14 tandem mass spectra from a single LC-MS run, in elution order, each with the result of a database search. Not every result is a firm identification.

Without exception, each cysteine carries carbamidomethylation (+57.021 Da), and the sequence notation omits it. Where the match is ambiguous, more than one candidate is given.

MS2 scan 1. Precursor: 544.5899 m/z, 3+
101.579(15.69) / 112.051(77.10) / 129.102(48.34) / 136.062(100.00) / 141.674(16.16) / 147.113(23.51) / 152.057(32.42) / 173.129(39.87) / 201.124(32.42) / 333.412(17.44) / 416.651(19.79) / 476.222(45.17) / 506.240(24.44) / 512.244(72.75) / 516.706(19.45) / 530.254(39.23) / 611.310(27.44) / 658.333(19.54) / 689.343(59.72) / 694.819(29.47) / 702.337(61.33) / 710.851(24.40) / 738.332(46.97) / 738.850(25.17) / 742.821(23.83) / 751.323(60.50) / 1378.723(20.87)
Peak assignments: no assignments
Top hit: unidentified

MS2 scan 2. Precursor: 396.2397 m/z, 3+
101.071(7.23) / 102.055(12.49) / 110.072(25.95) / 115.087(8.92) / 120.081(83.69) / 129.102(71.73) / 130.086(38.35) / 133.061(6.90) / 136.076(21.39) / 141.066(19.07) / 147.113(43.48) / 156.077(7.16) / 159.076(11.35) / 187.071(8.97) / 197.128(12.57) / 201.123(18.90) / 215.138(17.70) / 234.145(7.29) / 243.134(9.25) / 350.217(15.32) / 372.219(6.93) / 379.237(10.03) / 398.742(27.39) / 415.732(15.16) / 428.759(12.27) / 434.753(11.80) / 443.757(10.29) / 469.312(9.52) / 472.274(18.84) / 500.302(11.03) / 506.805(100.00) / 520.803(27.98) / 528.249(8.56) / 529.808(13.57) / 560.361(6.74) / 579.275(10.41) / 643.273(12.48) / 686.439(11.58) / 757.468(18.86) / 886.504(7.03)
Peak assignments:
147.113 → y1 +K
757.468 → y6
379.237 → y6²⁺
350.217 → b6²⁺
398.742 → b7²⁺ +P
520.803 → b9²⁺ +PF
129.102 → y1-H2O
130.086 → y1-NH3
120.081 → imm(F)
Top hit: SRSVIRPPFK
How sure: likely, 75%

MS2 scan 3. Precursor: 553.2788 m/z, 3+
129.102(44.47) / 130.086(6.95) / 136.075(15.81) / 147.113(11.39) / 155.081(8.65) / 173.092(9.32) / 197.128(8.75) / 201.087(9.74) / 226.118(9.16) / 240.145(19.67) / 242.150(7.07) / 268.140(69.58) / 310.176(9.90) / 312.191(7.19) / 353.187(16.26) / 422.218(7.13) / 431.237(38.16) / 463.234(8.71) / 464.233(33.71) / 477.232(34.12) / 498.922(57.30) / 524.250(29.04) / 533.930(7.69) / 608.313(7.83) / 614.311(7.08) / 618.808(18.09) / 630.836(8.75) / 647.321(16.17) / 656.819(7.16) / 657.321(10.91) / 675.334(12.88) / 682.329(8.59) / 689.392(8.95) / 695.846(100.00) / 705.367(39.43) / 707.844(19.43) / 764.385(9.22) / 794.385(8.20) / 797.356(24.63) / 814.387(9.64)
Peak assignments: no assignments
Top hit: no peptide assigned

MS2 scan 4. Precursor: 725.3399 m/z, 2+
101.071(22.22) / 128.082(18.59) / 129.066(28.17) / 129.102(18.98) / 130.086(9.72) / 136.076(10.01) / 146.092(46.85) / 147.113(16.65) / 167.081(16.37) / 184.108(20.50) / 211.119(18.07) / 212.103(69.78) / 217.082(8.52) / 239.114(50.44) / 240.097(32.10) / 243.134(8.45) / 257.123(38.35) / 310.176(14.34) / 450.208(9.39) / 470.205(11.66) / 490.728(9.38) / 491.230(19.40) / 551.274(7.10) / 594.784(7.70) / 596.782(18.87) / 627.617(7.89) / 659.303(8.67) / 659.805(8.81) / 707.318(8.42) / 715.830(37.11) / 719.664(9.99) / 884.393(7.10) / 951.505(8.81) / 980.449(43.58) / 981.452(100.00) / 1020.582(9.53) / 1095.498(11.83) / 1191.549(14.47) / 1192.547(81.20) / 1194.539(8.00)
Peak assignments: no assignments
Top hit: unassigned

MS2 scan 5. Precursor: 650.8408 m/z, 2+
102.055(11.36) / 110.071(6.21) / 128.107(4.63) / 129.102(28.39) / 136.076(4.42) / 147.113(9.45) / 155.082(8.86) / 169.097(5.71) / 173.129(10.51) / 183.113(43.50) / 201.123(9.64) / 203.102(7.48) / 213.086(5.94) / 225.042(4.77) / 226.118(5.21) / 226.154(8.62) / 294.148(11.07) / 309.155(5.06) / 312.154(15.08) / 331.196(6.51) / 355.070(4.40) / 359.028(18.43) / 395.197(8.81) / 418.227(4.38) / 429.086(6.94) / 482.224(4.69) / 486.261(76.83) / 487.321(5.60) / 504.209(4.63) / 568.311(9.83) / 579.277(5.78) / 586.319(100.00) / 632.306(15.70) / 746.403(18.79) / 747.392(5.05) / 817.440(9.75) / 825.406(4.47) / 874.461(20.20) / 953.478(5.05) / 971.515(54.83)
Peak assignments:
147.113 → y1 +K
746.403 → y6
874.461 → y7 +Q
971.515 → y8 +P
486.261 → y8²⁺
129.102 → y1-H2O
102.055 → imm(E)
Top hit: KNSPQEEVELK
How sure: likely, 65%

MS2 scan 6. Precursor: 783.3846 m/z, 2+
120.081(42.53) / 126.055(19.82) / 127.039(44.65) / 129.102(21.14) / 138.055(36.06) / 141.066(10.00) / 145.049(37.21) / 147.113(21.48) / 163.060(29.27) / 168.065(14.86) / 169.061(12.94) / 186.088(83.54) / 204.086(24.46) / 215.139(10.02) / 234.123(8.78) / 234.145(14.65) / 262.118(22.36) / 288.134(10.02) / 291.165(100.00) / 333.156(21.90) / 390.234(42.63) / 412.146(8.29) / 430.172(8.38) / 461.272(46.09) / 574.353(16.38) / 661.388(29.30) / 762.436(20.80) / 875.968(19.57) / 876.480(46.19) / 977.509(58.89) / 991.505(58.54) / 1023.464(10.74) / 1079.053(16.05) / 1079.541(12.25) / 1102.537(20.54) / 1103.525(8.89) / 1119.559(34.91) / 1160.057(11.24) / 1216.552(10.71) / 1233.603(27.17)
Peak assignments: no assignments
Top hit: unidentified

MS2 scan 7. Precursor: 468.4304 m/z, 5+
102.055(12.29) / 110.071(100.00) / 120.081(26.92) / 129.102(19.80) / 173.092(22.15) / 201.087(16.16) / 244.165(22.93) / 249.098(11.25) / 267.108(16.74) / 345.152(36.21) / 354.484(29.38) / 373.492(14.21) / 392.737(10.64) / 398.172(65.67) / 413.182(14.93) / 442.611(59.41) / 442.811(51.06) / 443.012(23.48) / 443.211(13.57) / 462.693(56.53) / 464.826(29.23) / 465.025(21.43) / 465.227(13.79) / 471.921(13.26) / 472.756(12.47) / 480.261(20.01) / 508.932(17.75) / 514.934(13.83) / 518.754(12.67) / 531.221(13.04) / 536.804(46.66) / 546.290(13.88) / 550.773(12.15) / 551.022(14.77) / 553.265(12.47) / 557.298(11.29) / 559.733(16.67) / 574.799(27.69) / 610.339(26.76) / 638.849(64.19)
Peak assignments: no assignments
Top hit: none found

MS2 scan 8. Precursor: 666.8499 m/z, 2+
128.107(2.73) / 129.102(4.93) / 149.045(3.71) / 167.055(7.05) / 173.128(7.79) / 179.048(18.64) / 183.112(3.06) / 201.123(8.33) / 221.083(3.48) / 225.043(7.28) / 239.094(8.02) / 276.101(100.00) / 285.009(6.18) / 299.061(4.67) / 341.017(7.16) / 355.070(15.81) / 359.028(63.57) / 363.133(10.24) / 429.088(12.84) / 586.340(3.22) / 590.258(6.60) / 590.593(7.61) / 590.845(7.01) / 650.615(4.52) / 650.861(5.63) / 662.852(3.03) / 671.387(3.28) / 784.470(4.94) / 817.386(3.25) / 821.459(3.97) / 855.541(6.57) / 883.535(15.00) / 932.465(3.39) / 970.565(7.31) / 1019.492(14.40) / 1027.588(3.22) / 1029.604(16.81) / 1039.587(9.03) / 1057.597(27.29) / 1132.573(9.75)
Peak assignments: no assignments
Top hit: no confident match

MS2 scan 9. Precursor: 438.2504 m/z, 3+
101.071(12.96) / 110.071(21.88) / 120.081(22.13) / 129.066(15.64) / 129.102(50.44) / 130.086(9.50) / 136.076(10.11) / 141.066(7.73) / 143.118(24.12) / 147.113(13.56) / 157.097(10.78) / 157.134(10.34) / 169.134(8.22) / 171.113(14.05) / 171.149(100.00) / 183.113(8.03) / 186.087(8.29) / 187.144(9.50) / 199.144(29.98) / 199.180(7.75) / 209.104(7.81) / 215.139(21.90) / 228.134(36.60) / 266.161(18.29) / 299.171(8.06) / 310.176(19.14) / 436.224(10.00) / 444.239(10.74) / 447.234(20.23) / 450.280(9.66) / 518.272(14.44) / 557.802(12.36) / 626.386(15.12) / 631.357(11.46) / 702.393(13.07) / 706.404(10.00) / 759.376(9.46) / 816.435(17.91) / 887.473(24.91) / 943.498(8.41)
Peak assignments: no assignments
Top hit: unidentified

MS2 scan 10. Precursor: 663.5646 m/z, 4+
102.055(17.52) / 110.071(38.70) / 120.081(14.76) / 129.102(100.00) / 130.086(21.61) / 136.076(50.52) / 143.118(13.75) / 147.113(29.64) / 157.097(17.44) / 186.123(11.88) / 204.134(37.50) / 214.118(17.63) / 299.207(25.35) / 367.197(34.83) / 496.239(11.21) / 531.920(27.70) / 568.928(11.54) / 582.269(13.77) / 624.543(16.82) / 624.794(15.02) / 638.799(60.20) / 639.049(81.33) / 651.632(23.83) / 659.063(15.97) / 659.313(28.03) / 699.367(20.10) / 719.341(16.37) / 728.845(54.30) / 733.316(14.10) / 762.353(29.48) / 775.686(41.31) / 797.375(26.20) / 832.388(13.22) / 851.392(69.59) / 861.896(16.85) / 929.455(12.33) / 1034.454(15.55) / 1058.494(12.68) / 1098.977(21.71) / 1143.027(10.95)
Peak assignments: no assignments
Top hit: no reliable match

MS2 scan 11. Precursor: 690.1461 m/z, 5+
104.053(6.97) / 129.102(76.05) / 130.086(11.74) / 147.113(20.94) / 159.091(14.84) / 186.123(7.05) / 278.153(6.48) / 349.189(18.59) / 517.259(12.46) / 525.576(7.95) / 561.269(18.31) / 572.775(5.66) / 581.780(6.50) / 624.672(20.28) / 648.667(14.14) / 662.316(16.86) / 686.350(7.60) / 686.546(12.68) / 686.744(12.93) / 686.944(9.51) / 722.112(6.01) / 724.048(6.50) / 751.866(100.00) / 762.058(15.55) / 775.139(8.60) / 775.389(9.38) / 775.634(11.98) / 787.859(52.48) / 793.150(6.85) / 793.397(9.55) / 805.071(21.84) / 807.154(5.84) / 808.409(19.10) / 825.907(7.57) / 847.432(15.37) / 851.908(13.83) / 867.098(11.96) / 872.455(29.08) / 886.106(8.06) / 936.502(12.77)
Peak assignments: no assignments
Top hit: not identified

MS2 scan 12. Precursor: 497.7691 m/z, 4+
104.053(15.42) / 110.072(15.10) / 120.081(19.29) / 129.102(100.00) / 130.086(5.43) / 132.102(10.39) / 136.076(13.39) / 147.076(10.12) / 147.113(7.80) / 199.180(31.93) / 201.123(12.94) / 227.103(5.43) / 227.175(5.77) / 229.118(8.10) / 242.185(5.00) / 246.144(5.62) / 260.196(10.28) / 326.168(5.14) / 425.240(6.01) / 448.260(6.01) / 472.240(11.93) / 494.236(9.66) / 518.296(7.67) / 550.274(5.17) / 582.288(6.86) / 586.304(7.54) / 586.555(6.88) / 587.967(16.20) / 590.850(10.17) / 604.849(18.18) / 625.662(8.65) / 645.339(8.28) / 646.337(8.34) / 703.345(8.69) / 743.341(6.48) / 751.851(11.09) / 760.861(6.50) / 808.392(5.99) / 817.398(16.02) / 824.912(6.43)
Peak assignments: no assignments
Top hit: no confident match

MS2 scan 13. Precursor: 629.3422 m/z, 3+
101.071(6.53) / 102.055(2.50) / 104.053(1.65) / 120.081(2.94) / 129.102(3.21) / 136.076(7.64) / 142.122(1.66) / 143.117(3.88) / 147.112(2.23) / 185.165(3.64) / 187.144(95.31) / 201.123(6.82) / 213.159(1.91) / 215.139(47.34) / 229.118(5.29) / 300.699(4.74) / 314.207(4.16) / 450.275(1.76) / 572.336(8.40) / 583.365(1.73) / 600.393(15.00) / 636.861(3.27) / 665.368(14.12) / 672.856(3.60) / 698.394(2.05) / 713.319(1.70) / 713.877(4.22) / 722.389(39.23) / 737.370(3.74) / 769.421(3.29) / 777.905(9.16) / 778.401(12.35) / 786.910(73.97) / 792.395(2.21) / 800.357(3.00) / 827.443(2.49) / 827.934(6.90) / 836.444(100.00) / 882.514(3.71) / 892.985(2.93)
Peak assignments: no assignments
Top hit: no reliable match

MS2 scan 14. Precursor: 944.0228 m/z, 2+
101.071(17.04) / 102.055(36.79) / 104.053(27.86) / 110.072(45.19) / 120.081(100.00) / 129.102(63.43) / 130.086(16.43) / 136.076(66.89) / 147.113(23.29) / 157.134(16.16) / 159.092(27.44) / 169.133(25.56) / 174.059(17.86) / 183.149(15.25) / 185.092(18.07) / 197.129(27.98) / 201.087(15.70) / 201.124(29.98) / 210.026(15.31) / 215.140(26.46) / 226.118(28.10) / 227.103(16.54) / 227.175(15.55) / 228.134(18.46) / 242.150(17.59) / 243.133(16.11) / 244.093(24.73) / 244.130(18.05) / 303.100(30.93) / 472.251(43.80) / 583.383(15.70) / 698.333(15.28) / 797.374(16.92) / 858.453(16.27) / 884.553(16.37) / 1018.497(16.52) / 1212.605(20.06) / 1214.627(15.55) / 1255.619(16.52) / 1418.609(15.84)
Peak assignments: no assignments
Top hit: no reliable match

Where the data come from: The sample was prepared from Homo sapiens. The sample: material: brain; extract: sarkosyl-insoluble fraction; method: label-free LC-MS/MS, Q Exactive Plus. For digestion, trypsin was used. Tandem mass spectra were obtained by HCD.